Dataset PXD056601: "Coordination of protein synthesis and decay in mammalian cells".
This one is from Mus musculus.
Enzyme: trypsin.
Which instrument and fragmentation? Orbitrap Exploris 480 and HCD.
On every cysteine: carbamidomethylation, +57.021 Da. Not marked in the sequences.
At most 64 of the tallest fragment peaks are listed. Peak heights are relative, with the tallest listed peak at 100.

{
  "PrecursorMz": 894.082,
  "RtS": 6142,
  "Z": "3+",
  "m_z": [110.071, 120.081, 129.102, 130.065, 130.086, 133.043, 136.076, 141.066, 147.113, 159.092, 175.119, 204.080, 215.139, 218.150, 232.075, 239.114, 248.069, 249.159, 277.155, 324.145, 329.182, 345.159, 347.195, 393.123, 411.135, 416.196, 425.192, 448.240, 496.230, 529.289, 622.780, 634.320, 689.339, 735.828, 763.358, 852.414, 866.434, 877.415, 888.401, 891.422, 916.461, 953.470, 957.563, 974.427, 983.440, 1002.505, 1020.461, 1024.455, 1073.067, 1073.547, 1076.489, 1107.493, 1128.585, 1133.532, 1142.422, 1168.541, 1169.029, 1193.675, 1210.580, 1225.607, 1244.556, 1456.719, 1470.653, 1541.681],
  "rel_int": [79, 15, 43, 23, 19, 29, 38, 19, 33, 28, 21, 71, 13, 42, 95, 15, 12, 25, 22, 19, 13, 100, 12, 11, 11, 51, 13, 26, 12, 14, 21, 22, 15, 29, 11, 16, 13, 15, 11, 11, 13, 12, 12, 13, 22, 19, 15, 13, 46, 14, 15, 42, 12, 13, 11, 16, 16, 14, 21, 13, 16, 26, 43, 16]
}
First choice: CALALWHTWAPEHSEQEWTEAK (confidence 99%)
Modified residues: only the fixed ones
Monoisotopic mass: 2679.2176 Da
Backbone bonds with an ion: 19 of 21
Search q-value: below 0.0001
Precursor neutral mass: 2679.224 Da
Peak annotations:
110.071,immonium H
129.102,y1-H2O
130.086,y1-NH3
133.043,a1
147.113,y1
159.092,immonium W
204.080,a2
218.150,y2
232.075,b2
239.114,internal-HT
324.145,internal-WH
329.182,y3-H2O
345.159,b3
347.195,y3
416.196,b4
425.192,internal-WHT
448.240,y4
496.230,internal-HTWA
622.780,y10 2+
634.320,y5
735.828,y12 2+
763.358,y6
852.414,b7
888.401,p-NH3 3+
891.422,y7
953.470,b8
974.427,y16-H2O 2+
983.440,y16 2+
1020.461,y8
1076.489,y17 2+
1107.493,y9
1168.541,y19 2+
1210.580,b10
1244.556,y10
1470.653,y12
1541.681,y13